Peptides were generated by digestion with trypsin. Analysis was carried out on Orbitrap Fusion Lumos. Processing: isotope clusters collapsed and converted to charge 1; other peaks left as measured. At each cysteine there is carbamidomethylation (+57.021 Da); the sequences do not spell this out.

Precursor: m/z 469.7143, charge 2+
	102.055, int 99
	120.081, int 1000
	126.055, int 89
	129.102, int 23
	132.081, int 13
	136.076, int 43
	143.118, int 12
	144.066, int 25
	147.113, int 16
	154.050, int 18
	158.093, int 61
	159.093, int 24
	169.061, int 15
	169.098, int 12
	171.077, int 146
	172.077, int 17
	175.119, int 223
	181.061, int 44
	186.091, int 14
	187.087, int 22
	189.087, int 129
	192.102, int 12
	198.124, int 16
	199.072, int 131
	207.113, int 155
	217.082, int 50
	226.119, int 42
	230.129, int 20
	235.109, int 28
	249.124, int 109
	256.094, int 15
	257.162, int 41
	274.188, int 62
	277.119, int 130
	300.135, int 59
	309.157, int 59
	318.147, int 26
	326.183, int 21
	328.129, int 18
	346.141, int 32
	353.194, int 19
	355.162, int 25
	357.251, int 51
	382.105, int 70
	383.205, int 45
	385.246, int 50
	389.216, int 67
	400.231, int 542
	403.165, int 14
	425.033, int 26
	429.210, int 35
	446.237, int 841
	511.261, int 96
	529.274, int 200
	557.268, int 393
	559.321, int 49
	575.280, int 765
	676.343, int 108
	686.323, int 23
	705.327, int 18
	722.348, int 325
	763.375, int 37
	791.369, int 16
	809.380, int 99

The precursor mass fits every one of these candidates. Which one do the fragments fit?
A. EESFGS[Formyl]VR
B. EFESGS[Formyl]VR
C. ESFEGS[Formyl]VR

It is C, ESFEGS[Formyl]VR. Matched b and y ion counts: 5 for A, 6 for B and 8 for C.

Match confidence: probable, 90%
Assignments:
mz,ion
102.055,a1
120.081,imm F
158.093,y1-17
175.119,y1
189.087,a2
199.072,b2-18
207.113,internal SF-28
217.082,b2
235.109,internal SF
249.124,internal FE-28
257.162,y2-17
274.188,y2
277.119,internal FE
346.141,b3-18
389.216,y3
429.210,y4-17
446.237,y4
557.268,y5-18
575.280,y5
705.327,y6-17
722.348,y6
791.369,y7-18
809.380,y7